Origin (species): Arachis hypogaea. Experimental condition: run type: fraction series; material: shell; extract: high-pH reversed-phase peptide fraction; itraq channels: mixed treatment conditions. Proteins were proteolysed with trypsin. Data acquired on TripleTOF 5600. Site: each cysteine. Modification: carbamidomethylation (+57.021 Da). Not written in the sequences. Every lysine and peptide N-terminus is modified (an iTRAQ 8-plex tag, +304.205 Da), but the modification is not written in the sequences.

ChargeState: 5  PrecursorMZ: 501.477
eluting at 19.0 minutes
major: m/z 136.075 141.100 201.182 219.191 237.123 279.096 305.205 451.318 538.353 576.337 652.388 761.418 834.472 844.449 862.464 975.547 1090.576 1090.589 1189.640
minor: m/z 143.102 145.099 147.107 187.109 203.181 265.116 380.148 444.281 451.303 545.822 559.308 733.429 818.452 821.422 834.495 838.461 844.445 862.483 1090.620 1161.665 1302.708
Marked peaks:
y1 451.318
y2 538.353
y3 652.388
y5 838.461
b2 576.337
b4 761.418
b5 862.464
b6 975.547
b7 1090.576
b8 1189.640
y5-NH3 821.422
b2-NH3 559.308
b5-H2O 844.449
a5 834.472
int(TY-CO) 237.123
int(TY) 265.116
int(YD) 279.096
immonium Y 136.075
Candidate: RN(deam)GQTLN(deam)VLVTYDANSK - 90%; alternatively R(cit)NGQTLN(deam)VLVTYDANSK - 5%
Mods: deamidation on N2 and deamidation on N7 | Theoretical neutral mass: 2502.3539 Da | Backbone bonds with an ion: 10 of 16 | Taxon: Arachis hypogaea | Stretches of unproven order: R1-N2, G3-Q4, L9-Y12, D13-A14